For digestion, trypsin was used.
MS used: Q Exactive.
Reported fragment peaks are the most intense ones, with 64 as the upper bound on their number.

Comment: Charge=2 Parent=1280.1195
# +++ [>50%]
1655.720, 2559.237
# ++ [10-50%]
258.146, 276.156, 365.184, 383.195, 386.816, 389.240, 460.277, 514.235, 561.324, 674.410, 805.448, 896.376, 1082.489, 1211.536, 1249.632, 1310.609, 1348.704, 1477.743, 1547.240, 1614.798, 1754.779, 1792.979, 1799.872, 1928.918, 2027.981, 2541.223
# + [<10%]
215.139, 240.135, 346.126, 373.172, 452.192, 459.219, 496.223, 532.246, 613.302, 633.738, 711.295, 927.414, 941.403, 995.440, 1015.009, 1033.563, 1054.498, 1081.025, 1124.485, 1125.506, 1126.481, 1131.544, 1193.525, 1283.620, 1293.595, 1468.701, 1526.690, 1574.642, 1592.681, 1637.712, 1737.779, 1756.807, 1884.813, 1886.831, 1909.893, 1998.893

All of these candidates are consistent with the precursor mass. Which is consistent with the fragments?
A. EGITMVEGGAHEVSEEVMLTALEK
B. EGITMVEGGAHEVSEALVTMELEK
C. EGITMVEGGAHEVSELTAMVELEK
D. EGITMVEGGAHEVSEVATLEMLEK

Select A (EGITMVEGGAHEVSEEVMLTALEK). Ion types: b and y; matched: 22 for A, 15 for B, 15 for C and 15 for D.

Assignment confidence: 99%
Labelled peaks:
2559.24	prec
1655.72	b16
1928.92	y18
1614.80	y14
1310.61	b13
1754.78	b17
1249.63	y11
561.32	y5
1799.87	y17
460.28	y4
1348.70	y12
1082.49	b11
389.24	y3
383.20	b4-H2O
2027.98	y19
1211.54	b12
514.24	b5-H2O
805.45	y7
258.15	y2-H2O
276.16	y2
1477.74	y13
674.41	y6
1526.69	b15
1054.50	a11
613.30	b6-H2O
1637.71	b16-H2O
1998.89	b19
927.41	b10-H2O
532.25	b5
1193.53	b12-H2O
346.13	SEE internal
215.14	IT internal
1033.56	y9